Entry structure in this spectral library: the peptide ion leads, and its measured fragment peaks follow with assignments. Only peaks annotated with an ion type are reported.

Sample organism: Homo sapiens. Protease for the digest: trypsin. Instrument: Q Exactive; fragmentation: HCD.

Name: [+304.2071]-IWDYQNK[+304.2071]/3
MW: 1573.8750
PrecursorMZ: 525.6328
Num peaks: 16
101.071 89 imm(Q)
136.076 999 imm(Y)
159.092 152 imm(W)
305.214 249 intact tag
390.304 156 a1
418.299 421 b1
451.320 237 y1
548.337 36 y2-17
565.363 218 y2
576.383 22 a2
604.378 66 b2
676.395 96 y3-17
693.422 32 y3
719.405 573 b3
854.474 24 a4
882.467 28 b4
P(correct): 0.99

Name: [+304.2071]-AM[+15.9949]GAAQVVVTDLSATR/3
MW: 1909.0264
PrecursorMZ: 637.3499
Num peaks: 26
101.071 336 imm(Q)
171.149 176 int(VV-28)
175.119 306 y1
199.144 130 int(VV)
200.103 312 int(AQ)
259.140 97 y2-17
305.214 151 intact tag
347.204 98 y3
376.251 345 b1
434.235 131 y4
516.309 117 b3-64
523.287 120 b2
547.320 741 y5
580.308 999 b3
587.347 200 b4-64
623.351 121 a4
651.345 836 b4
658.385 148 b5-64
662.347 240 y6
722.382 498 b5
763.394 538 y7
786.443 170 b6-64
850.441 508 b6
862.463 625 y8
961.531 570 y9
1060.600 188 y10
P(correct): 0.99

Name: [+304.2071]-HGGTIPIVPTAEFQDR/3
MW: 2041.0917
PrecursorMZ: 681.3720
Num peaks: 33
171.113 108 int(PT-28)
175.119 462 y1
181.097 88 int(PT-18)
183.149 738 int(IP-28)
199.108 86 int(PT)
211.144 581 int(IP)
221.640 176 b1^2
250.151 135 b2^2
278.662 339 b3^2
320.180 841 b4-18^2
329.185 449 b4^2
376.722 230 b5-18^2
385.727 202 b5^2
399.187 140 int(PTAE)
414.278 103 a1
442.273 283 b1
499.295 99 b2
556.316 163 b3
565.273 226 y4
629.369 174 a4
639.353 334 b4-18
657.363 536 b4
694.316 81 y5
742.453 170 a5
752.437 148 b5-18
765.352 199 y6
770.448 374 b5
866.400 254 y7
945.441 88 y8-18
946.431 93 y8-17
963.453 999 y8
1062.521 148 y9
1272.659 212 y11
P(correct): 0.99